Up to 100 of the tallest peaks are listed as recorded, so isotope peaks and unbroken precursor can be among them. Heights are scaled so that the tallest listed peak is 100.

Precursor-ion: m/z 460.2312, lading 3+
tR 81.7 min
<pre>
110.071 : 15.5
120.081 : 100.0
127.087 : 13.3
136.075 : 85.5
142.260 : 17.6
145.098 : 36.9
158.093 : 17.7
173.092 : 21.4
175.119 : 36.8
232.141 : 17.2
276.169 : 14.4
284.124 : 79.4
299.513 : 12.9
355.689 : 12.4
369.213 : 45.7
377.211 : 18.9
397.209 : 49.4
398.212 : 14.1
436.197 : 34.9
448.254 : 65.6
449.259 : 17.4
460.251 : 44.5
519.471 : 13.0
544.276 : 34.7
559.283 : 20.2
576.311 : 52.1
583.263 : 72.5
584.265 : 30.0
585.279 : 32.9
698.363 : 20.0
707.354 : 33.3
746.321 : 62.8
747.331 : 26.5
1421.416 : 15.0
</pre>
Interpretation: PADIFQMQATTR (99%)
Mods: none | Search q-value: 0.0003 | Species: Homo sapiens | Measured neutral mass: 1377.672 Da | Residues the ladder does not order: P1-D3
Ion assignments: 120.081: imm F; 145.098: internal AT-CO; 158.093: y1-NH3; 173.092: internal AT; 175.119: y1; 276.169: y2; 284.124: b3; 369.213: a4; 377.211: y3; 397.209: b4; 398.212: b4 M+1; 448.254: y4; 449.259: y4 M+1; 544.276: b5; 559.283: y5-NH3; 576.311: y5; 707.354: y6

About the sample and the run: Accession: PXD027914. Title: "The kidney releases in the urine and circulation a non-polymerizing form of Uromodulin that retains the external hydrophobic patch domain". Organism: Homo sapiens. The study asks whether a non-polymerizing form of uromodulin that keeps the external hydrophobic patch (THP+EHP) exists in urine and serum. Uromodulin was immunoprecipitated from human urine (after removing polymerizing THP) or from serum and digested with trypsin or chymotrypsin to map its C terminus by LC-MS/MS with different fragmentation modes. Sample conditions: material: urine; method: Orbitrap Exploris 480, FAIMS 3 compensation voltages, 180 min gradient. The digest was prepared with trypsin. Fragmentation method: HCD.